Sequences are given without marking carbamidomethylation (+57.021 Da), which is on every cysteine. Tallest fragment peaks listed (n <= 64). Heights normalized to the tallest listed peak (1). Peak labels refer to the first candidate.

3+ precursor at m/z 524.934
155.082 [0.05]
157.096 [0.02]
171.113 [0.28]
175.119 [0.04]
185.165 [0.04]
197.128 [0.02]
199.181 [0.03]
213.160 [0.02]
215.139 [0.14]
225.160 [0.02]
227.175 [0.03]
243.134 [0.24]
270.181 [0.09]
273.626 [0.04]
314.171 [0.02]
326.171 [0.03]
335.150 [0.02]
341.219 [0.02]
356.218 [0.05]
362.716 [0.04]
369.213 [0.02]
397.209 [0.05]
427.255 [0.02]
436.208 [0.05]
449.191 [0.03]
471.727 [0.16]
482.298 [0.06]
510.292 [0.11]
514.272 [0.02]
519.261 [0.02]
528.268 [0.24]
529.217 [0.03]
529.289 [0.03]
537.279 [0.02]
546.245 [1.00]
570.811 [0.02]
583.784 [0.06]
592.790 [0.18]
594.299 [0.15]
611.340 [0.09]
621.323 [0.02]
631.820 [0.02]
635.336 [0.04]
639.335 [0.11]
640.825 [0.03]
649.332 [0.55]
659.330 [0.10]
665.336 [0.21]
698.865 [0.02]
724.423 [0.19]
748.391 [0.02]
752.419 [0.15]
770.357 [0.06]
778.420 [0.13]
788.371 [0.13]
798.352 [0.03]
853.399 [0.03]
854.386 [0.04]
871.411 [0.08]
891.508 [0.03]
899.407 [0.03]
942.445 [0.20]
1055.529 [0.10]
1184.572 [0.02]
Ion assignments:
m/z 175.119: y1
m/z 942.445: b7
m/z 471.727: b7^2
m/z 1055.529: b8
m/z 528.268: b8^2
Candidate sequences:
1. TRM[Oxidation]INYFLLDDR (85%)
Chemical formula: C69H109N19O21S
Cleavages seen: 3 of 11
Species: Aquifex aeolicus
Order not shown by the fragments: T1-F7, L9-D11

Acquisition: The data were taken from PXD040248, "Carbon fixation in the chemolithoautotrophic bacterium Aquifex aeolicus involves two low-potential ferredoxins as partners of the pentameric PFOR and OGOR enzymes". The specimen is from Aquifex aeolicus. The peptides result from digestion with trypsin. The mass spectrometer used was Q Exactive, with HCD as the fragmentation method.